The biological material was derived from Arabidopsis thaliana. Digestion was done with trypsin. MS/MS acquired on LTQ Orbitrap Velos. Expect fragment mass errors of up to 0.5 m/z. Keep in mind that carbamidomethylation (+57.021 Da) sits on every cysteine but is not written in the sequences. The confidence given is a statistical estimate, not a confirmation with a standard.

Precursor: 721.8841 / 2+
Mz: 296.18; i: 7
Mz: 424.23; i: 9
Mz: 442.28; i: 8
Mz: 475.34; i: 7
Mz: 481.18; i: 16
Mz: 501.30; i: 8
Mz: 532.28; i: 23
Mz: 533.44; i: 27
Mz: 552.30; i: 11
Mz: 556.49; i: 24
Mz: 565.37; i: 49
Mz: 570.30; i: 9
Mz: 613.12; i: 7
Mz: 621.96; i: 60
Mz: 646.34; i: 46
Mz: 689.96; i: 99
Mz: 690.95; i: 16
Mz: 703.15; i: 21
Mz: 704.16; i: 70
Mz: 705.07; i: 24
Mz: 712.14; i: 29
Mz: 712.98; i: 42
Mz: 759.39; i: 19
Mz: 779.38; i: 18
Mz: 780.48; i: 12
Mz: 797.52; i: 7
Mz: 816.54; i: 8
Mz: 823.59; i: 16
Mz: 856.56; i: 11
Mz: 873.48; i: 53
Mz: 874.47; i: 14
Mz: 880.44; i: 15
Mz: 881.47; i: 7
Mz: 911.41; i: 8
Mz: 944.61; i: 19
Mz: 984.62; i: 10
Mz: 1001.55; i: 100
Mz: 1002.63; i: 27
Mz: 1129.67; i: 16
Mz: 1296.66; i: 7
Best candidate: EALQGANLNGSQIK (prob. 99%)
Calculated monoisotopic mass: 1441.7525 Da
Error: +0.8 ppm
Bond coverage: 9 of 13
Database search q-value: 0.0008
Observed mass: 1441.754 Da
Order not fixed by the main ion series: E1-A2, S11-K14
Fragment matches:
296.18: b3-H2O
424.23: b4-H2O
442.28: b4
475.34: y4
481.18: b5-H2O
501.30: y10 2+
532.28: y5
552.30: b6-H2O
556.49: y11-H2O 2+
565.37: y11 2+
570.30: b6
621.96: y12 2+
646.34: y6
712.98: parent-H2O 2+
759.39: y7
779.38: b8-H2O
797.52: b8
873.48: y8
874.47: y8 isotope
911.41: b9
944.61: y9
1001.55: y10
1002.63: y10 isotope
1129.67: y11